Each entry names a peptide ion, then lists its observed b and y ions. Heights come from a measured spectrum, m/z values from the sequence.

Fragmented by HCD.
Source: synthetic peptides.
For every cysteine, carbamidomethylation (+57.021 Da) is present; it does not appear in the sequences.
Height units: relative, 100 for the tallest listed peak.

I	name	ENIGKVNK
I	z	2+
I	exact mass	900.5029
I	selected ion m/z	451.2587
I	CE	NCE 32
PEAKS
147.113 | 66 = y1+
244.093 | 27 = b2+
261.156 | 20 = y2+
545.341 | 100 = y5+
658.425 | 23 = y6+
END

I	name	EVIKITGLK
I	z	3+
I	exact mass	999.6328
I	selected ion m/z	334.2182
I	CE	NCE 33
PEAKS
147.113 | 100 = y1+
159.113 | 3 = y3++
209.637 | 4 = y4++
260.197 | 24 = y2+
317.218 | 53 = y3+
330.226 | 12 = y6++
386.768 | 5 = y7++
418.266 | 68 = y4+
531.350 | 60 = y5+
659.445 | 27 = y6+
END

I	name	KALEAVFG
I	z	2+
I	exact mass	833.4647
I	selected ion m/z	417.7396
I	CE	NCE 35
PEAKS
200.139 | 3 = b2+
223.108 | 100 = y2+
257.155 | 1 = b5++
313.223 | 10 = b3+
322.176 | 1 = y3+
442.266 | 10 = b4+
513.303 | 46 = b5+
612.372 | 67 = b6+
759.440 | 1 = b7+
END

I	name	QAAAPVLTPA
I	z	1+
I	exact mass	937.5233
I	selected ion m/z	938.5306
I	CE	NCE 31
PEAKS
187.108 | 76 = y2+
200.103 | 56 = b2+
271.140 | 94 = b3+
288.155 | 33 = y3+
342.177 | 100 = b4+
439.230 | 26 = b5+
538.298 | 38 = b6+
597.361 | 45 = y6+
651.382 | 32 = b7+
752.430 | 39 = b8+
END

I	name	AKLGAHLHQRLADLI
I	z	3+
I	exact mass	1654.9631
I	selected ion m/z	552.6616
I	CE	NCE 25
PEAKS
132.102 | 12 = y1+
200.139 | 17 = b2+
245.186 | 3 = y2+
313.223 | 5 = b3+
414.746 | 4 = b8++
414.751 | 4 = y7++
483.280 | 2 = y8++
539.822 | 2 = y9++
608.352 | 4 = y10++
643.870 | 3 = y11++
672.381 | 30 = y12++
700.435 | 2 = y6+
706.399 | 17 = b13++
728.923 | 100 = y13++
762.942 | 34 = b14++
792.970 | 2 = y14++
828.484 | 3 = b8+
828.494 | 3 = y7+
965.553 | 4 = y8+
1078.637 | 1 = y9+
END

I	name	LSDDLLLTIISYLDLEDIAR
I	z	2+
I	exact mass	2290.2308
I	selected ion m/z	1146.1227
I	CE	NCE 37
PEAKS
175.119 | 62 = y1+
201.123 | 32 = b2+
246.156 | 13 = y2+
316.150 | 15 = b3+
359.240 | 92 = y3+
431.177 | 81 = b4+
474.267 | 33 = y4+
544.261 | 61 = b5+
603.310 | 14 = y5+
657.345 | 24 = b6+
716.394 | 100 = y6+
831.421 | 26 = y7+
944.505 | 19 = y8+
1107.568 | 31 = y9+
1194.600 | 70 = y10+
1307.684 | 84 = y11+
1420.768 | 45 = y12+
1521.816 | 55 = y13+
1634.900 | 28 = y14+
1747.984 | 10 = y15+
END

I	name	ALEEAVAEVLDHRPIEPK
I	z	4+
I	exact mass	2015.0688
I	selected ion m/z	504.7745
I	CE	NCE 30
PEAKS
147.113 | 10 = y1+
185.128 | 23 = b2+
187.108 | 1 = y3++
244.166 | 28 = y2+
314.171 | 2 = b3+
368.877 | 2 = y9+++
401.900 | 2 = y10+++
438.756 | 21 = y7++
443.214 | 4 = b4+
444.914 | 1 = y11+++
468.593 | 10 = y12+++
496.270 | 10 = y8++
501.616 | 5 = y13+++
514.251 | 7 = b5+
525.295 | 4 = y14+++
552.812 | 22 = y9++
568.309 | 2 = y15+++
583.345 | 4 = y5+
602.346 | 27 = y10++
611.323 | 2 = y16+++
613.319 | 3 = b6+
666.867 | 38 = y11++
684.356 | 4 = b7+
702.386 | 100 = y12++
739.446 | 2 = y6+
751.920 | 22 = y13++
787.438 | 27 = y14++
813.399 | 1 = b8+
851.960 | 8 = y15++
876.505 | 8 = y7+
916.481 | 2 = y16++
991.532 | 3 = y8+
1104.616 | 2 = y9+
END

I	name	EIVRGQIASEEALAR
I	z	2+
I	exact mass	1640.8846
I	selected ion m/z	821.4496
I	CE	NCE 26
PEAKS
175.119 | 65 = y1+
243.134 | 17 = b2+
246.156 | 9 = y2+
430.277 | 58 = y4+
498.303 | 33 = b4+
559.320 | 39 = y5+
606.815 | 23 = b11++
642.333 | 37 = b12++
698.875 | 14 = b13++
756.928 | 100 = y14++
846.432 | 25 = y8+
867.505 | 13 = b8+
959.516 | 20 = y9+
1083.579 | 24 = b10+
1144.596 | 55 = y11+
1212.622 | 38 = b11+
1283.659 | 27 = b12+
1467.780 | 35 = b14+
END

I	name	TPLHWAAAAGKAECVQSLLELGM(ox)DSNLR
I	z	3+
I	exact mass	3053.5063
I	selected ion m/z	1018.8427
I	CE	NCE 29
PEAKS
175.119 | 19 = y1+
199.108 | 9 = b2+
288.203 | 8 = y2+
312.192 | 7 = b3+
402.246 | 6 = y3+
449.251 | 55 = b4+
489.278 | 42 = y4+
552.801 | 3 = b11++
588.320 | 9 = b12++
604.305 | 17 = y5+
635.330 | 39 = b5+
652.841 | 15 = b13++
706.367 | 36 = b6+
732.856 | 13 = b14++
746.377 | 5 = y13++
751.340 | 20 = y6+
777.404 | 31 = b7+
782.390 | 22 = b15++
808.362 | 100 = y7+
846.420 | 25 = b16++
848.441 | 35 = b8+
889.936 | 23 = b17++
919.478 | 39 = b9+
921.446 | 67 = y8+
946.478 | 32 = b18++
976.500 | 19 = b10+
1003.020 | 25 = b19++
1050.488 | 65 = y9+
1067.541 | 32 = b20++
1068.525 | 23 = y19++
1104.043 | 8 = y20++
1104.595 | 14 = b11+
1124.083 | 14 = b21++
1139.562 | 11 = y21++
1163.573 | 62 = y10+
1175.080 | 11 = y22++
1210.599 | 27 = y23++
1276.657 | 22 = y11+
1303.639 | 30 = y24++
1304.675 | 26 = b13+
1363.689 | 37 = y12+
1428.710 | 11 = y26++
1491.747 | 24 = y13+
1563.774 | 6 = b15+
1590.816 | 7 = y14+
END

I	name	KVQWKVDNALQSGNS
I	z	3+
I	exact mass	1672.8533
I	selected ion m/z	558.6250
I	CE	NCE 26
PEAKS
106.050 | 81 = y1+
220.093 | 34 = y2+
228.171 | 9 = b2+
277.114 | 6 = y3+
356.229 | 26 = b3+
364.146 | 16 = y4+
385.240 | 8 = b6++
442.753 | 10 = b7++
499.775 | 6 = b8++
535.293 | 40 = b9++
542.309 | 27 = b4+
591.835 | 67 = b10++
655.864 | 100 = b11++
670.404 | 8 = b5+
676.326 | 4 = y7+
699.380 | 44 = b12++
727.891 | 63 = b13++
784.913 | 77 = b14++
884.499 | 4 = b7+
1182.663 | 11 = b10+
END

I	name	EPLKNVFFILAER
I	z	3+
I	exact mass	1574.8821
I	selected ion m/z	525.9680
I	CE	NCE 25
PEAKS
175.119 | 4 = y1+
188.103 | 1 = y3++
227.103 | 1 = b2+
244.645 | 9 = y4++
301.187 | 8 = y5++
304.162 | 7 = y2+
340.187 | 1 = b3+
341.200 | 1 = b6++
374.721 | 6 = y6++
375.199 | 52 = y3+
414.734 | 1 = b7++
448.255 | 1 = y7++
468.282 | 1 = b4+
488.283 | 100 = y4+
544.811 | 2 = b9++
582.325 | 1 = b5+
601.367 | 48 = y5+
618.859 | 1 = y10++
675.401 | 1 = y11++
681.393 | 2 = b6+
723.927 | 1 = y12++
748.435 | 39 = y6+
828.461 | 3 = b7+
895.504 | 3 = y7+
975.530 | 4 = b8+
1088.614 | 1 = b9+
1108.615 | 1 = y9+
END

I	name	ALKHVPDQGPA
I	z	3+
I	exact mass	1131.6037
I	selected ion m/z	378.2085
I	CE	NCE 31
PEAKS
185.128 | 33 = b2+
187.108 | 100 = y2+
225.645 | 1 = b4++
244.129 | 10 = y3+
275.179 | 1 = b5++
313.223 | 1 = b3+
323.705 | 3 = b6++
381.219 | 42 = b7++
445.248 | 12 = b8++
450.282 | 11 = b4+
473.759 | 31 = b9++
474.749 | 4 = y9++
549.351 | 40 = b5+
584.267 | 1 = y6+
646.404 | 7 = b6+
761.430 | 5 = b7+
END

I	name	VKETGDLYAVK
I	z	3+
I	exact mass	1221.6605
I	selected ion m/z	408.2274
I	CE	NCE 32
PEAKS
147.113 | 100 = y1+
159.113 | 1 = y3++
228.171 | 25 = b2+
240.644 | 10 = y4++
246.181 | 65 = y2+
258.145 | 6 = b5++
297.186 | 3 = y5++
315.658 | 8 = b6++
317.218 | 94 = y3+
357.213 | 14 = b3+
458.261 | 3 = b4+
480.282 | 99 = y4+
489.251 | 1 = b9++
515.282 | 7 = b5+
562.303 | 7 = y10++
593.366 | 15 = y5+
630.309 | 48 = b6+
708.393 | 4 = y6+
743.393 | 11 = b7+
765.414 | 3 = y7+
866.462 | 4 = y8+
906.457 | 1 = b8+
977.494 | 2 = b9+
995.504 | 3 = y9+
END